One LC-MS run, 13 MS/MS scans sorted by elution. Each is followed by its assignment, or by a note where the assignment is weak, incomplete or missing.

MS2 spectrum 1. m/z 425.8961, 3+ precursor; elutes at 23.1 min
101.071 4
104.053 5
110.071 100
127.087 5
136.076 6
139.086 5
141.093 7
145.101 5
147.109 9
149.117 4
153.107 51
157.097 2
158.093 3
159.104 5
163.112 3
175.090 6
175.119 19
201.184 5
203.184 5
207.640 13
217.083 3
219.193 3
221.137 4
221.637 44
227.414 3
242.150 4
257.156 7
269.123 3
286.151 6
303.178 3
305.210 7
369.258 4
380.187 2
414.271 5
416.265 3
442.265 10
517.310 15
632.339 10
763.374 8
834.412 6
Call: (+304.21)-HAMDTLQR 99%
Chemical formula: C46[13C]7H90N17[15N]O16S; Precursor neutral mass: 1274.666 Da; Stretches of unproven order: none
Peak identities:
101.071 imm. Q
104.053 imm. M
110.071 imm. H
158.093 y1-NH3
175.119 y1
217.083 internal-DT
221.637 b1++
242.150 internal-LQ
257.156 b2++
286.151 y2-NH3
303.178 y2
305.210 intact tag
380.187 b4++
414.271 a1
416.265 y3
442.265 b1
517.310 y4
632.339 y5
763.374 y6
834.412 y7

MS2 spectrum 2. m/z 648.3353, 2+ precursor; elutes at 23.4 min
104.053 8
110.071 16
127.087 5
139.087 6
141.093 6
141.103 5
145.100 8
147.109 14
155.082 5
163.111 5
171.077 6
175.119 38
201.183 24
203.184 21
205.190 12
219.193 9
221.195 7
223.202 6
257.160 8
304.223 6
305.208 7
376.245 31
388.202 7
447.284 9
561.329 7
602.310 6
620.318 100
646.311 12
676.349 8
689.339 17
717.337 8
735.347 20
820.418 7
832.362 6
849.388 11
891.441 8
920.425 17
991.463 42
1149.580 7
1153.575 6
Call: (+304.21)-AANN(+0.98)GSAMVR 99%
Chemical formula: C45[13C]7H90N17[15N]O18S; Protein's organism: Capra hircus; Precursor neutral mass: 1294.656 Da; Stretches of unproven order: G5-S6, M8-V9
Peak identities:
104.053 imm. M
175.119 y1
257.160 y2-NH3
376.245 b1
388.202 y3-NH3
447.284 b2
561.329 b3
602.310 y6-H2O
620.318 y6
676.349 b4
717.337 y7-H2O
735.347 y7
820.418 b6
832.362 y8-NH3
849.388 y8
891.441 b7
920.425 y9

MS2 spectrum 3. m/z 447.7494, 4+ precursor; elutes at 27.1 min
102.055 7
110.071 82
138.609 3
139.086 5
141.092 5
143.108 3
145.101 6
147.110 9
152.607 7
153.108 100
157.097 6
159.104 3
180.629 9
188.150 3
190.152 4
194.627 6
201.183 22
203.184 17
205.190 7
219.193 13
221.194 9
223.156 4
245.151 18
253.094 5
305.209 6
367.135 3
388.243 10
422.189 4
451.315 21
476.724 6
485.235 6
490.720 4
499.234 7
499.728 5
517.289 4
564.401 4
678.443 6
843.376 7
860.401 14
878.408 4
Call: (+304.21)-T(-18.01)ENNDHINLK(+304.21) 85%
Chemical formula: C63[13C]14H126N22[15N]2O24; Precursor neutral mass: 1786.968 Da; Stretches of unproven order: N3-D5
Peak identities:
102.055 imm. E
110.071 imm. H
305.209 intact tag
367.135 internal-NDH
388.243 b1
451.315 y1
490.720 b6-NH3++
499.234 b6++
517.289 b2
564.401 y2
678.443 y3
843.376 b5-NH3
860.401 b5

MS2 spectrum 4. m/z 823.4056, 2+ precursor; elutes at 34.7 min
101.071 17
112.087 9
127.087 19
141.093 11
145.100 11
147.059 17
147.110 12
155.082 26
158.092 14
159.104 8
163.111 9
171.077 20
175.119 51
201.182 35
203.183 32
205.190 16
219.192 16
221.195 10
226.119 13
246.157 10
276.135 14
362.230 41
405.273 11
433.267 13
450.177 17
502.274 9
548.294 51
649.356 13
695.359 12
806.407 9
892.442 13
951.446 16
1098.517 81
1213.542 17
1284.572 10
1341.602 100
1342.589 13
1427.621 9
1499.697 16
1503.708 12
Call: (+304.21)-GADFQC(+71.04)FQQAR 70%
Precursor neutral mass: 1644.797 Da
Peak identities:
101.071 imm. Q
112.087 imm. R-NH3
158.092 y1-NH3
175.119 y1
246.157 y2
276.135 internal-FQ
362.230 b1
405.273 a2
433.267 b2
450.177 internal-FQC(+71.04)
502.274 y4
548.294 b3
695.359 b4
806.407 b5-NH3
951.446 y7
1098.517 y8
1213.542 y9
1284.572 y10

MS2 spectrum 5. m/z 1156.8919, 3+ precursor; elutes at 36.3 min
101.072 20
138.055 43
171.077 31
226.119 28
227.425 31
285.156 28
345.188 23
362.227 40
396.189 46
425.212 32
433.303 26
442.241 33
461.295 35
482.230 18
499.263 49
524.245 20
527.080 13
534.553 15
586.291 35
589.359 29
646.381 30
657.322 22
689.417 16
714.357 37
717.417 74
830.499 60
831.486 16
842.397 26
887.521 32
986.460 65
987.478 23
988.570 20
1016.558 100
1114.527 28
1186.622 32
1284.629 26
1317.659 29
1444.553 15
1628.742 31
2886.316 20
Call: (+304.21)-GVQGALGEP(+15.99)GMP(+15.99)GPQGASGAEGLQGSQGASGPP(+15.99)GR 65%
Precursor neutral mass: 3467.654 Da
Peak identities:
101.072 imm. Q
171.077 internal-P(+15.99)G
226.119 internal-PQ
285.156 internal-VQG
345.188 y3
362.227 b1
396.189 internal-P(+15.99)GPQ
425.212 y4-NH3
433.303 a2
442.241 y4
461.295 b2
482.230 y5-NH3
499.263 y5
524.245 internal-P(+15.99)GPQGA
586.291 y6
589.359 b3
646.381 b4
657.322 y7
689.417 a5
714.357 y8
717.417 b5
830.499 b6
842.397 y9
887.521 b7
986.460 y11
988.570 a8
1016.558 b8
1114.527 y12
1186.622 b10
1284.629 y14
1317.659 b11
1628.742 y18

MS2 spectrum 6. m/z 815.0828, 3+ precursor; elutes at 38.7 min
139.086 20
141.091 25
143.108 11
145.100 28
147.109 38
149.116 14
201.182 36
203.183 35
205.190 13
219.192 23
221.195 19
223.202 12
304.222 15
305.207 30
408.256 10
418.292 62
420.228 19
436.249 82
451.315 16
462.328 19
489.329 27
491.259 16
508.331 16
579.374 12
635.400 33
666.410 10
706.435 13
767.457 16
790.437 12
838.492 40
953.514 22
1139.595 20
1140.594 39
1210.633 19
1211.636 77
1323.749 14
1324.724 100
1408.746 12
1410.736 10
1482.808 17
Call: (+304.21)-MPPPQAFTC(+57.02)NTADAPSK(+304.21) with an M+2 precursor 50% or (+304.21)-MPPPQAFTC(+57.02)N(+0.98)TADAPSK(+304.21) with an M+1 precursor 10%
Deamidation and a 13C precursor both add about 1 Da.
Precursor neutral mass: 2442.227 Da (M+2 peak)
Peak identities for the leading candidate:
408.256 a1
436.249 b1
451.315 y1
635.400 y3
706.435 y4

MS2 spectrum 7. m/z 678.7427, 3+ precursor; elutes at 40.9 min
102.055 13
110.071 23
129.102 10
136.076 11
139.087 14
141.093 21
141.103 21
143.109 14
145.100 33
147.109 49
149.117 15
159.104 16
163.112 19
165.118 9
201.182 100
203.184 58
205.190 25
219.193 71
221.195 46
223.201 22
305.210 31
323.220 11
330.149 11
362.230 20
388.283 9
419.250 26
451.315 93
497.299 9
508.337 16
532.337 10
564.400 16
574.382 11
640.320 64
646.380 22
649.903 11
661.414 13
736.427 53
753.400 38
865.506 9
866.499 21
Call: (+304.21)-GYN(+0.98)LLK(+304.21)PMGK(+304.21) 98%
Chemical formula: C72[13C]21H156N21[15N]3O23S; Protein's organism: Capra hircus; Precursor neutral mass: 2033.206 Da; Stretches of unproven order: Y2-N3, P7-M8
Peak identities:
136.076 imm. Y
305.210 intact tag
362.230 b1
451.315 y1
497.299 a2
508.337 y2
640.320 b3
649.903 b6++
736.427 y4
753.400 b4
866.499 b5

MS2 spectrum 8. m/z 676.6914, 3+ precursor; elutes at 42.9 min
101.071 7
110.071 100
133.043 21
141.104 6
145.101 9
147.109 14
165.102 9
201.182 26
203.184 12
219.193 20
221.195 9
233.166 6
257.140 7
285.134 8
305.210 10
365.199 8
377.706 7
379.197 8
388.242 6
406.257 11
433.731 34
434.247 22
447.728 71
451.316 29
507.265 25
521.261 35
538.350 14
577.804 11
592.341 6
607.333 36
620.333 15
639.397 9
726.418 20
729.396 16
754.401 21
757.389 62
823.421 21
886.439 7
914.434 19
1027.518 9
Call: (+304.21)-TSNFC(+57.02)LFQSTSK(+304.21) 99%
Chemical formula: C75[13C]14H142N22[15N]2O27S; Precursor neutral mass: 2027.052 Da; Stretches of unproven order: S2-N3, F7-Q8
Peak identities:
101.071 imm. Q
133.043 imm. C(cam)
305.210 intact tag
406.257 b1
451.316 y1
538.350 y2
607.333 b3
639.397 y3
726.418 y4
754.401 b4
886.439 a5
914.434 b5
1027.518 b6

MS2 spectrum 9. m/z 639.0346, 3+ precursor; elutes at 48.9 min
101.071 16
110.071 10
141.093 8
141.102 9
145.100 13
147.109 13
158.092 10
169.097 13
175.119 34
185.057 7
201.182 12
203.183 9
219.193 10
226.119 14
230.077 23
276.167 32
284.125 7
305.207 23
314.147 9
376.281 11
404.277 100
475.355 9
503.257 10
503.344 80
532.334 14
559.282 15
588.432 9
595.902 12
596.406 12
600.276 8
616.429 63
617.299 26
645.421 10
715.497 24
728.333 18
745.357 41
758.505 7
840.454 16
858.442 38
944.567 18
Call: (+304.21)-VVLVNN(+0.98)ILQNAQER 55% or (+304.21)-VVLVN(+0.98)NILQNAQER 45%
These differ only in where the modification sits.
Protein's organism: Capra hircus; Precursor neutral mass: 1914.082 Da
Peak identities for the leading candidate:
101.071 imm. Q
158.092 y1-NH3
175.119 y1
230.077 internal-NN(+0.98)
314.147 internal-QNA
376.281 a1
404.277 b1
475.355 a2
503.257 y4
503.344 b2
588.432 a3
600.276 y5-NH3
616.429 b3
617.299 y5
715.497 b4
728.333 y6-NH3
745.357 y6
858.442 y7
944.567 b6

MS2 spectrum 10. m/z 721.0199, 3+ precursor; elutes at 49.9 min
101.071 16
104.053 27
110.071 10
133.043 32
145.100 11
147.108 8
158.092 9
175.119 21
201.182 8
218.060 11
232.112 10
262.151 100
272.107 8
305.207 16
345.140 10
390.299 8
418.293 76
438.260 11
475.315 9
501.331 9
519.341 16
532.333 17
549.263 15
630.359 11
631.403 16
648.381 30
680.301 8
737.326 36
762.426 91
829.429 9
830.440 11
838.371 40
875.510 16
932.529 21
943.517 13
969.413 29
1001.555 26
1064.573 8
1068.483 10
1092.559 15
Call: (+304.21)-ITENIGC(+57.02)VMTGMTADSR with an M+1 precursor 99%
Chemical formula: C80[13C]7H150N25[15N]O31S3; Precursor neutral mass: 2160.038 Da (M+1 peak); Stretches of unproven order: T13-D15
Peak identities:
104.053 imm. M
133.043 imm. C(cam)
158.092 y1-NH3
175.119 y1
218.060 internal-GC(+57.02)
262.151 y2
345.140 internal-TEN
390.299 a1
418.293 b1
501.331 b2-H2O
519.341 b2
549.263 y5
648.381 b3
680.301 y6
737.326 y7
762.426 b4
838.371 y8
875.510 b5
932.529 b6
969.413 y9
1064.573 a7
1068.483 y10
1092.559 b7

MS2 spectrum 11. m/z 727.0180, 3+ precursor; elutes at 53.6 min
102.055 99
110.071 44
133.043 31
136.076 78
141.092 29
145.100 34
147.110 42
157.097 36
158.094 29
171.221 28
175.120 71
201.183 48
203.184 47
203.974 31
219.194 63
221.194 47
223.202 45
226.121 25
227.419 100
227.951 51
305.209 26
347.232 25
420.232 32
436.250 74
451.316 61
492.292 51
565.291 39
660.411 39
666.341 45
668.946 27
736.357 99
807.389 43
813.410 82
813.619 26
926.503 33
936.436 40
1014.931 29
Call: (+304.21)-MEGNAEESTLFC(+71.04)FAVR 90%
Chemical formula: C87[13C]7H147N24[15N]O30S2; Precursor neutral mass: 2178.032 Da; Stretches of unproven order: G3-N4, E7-T9, F13-V15
Peak identities:
102.055 imm. E
158.094 y1-NH3
175.120 y1
305.209 intact tag
436.250 b1
492.292 y4
565.291 b2
666.341 y5
736.357 b4
807.389 b5
813.410 y6
926.503 y7
936.436 b6

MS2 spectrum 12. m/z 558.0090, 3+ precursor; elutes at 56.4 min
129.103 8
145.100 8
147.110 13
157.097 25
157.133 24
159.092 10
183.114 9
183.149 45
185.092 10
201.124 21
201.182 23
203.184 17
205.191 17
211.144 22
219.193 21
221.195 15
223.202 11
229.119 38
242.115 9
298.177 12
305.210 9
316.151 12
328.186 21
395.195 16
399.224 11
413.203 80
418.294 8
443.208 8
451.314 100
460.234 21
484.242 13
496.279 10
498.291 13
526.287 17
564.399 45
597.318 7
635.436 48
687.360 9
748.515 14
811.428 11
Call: LDVAPISDIIAIK(+304.21) 99%
Chemical formula: C70[13C]7H134N17[15N]O22; Precursor neutral mass: 1671.005 Da; Stretches of unproven order: L1-D2, I6-D8
Peak identities:
201.124 a2
229.119 b2
298.177 internal-PIS
305.210 intact tag
316.151 internal-ISD
328.186 b3
399.224 b4
413.203 internal-PISD
451.314 y1
496.279 b5
526.287 internal-PISDI
564.399 y2
635.436 y3
748.515 y4
811.428 b8

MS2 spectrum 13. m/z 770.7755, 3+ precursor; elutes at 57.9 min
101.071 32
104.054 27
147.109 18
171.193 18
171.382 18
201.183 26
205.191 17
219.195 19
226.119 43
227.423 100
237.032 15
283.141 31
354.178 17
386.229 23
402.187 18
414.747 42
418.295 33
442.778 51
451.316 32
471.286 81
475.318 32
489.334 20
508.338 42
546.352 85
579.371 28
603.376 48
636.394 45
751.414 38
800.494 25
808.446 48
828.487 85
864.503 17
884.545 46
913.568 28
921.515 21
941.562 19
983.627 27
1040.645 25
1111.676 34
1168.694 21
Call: unassigned
Precursor neutral mass: 2309.305 Da

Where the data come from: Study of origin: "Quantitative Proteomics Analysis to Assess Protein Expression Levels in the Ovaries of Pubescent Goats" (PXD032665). Derived from Capra hircus. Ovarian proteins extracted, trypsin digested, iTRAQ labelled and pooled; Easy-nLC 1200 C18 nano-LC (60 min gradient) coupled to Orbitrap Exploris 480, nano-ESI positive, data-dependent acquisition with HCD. Recorded for this sample: strain: Anhui white goat; material: ovary; itraq mix: prepubertal and pubertal ovaries. Protein digestion was performed with trypsin.